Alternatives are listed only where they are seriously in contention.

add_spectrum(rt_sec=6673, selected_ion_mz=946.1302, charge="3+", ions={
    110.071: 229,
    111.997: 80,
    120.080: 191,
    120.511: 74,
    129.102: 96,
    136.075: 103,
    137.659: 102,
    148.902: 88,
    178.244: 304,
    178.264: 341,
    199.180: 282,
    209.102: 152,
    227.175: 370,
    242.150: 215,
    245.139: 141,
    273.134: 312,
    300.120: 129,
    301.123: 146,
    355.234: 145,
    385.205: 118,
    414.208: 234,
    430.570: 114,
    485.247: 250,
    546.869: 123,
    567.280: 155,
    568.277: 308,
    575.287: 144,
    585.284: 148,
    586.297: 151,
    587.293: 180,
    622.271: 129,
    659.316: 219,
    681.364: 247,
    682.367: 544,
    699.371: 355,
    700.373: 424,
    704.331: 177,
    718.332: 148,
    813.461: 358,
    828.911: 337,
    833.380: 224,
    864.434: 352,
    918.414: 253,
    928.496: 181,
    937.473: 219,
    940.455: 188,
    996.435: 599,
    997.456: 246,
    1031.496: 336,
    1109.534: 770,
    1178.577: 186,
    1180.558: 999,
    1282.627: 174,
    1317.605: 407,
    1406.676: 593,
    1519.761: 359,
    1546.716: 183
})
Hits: unassigned
Measured neutral mass: 2835.369 Da

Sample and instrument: Sample details: organism: Saccharomyces cerevisiae. The digesting enzyme was trypsin. Fragmentation method: HCD.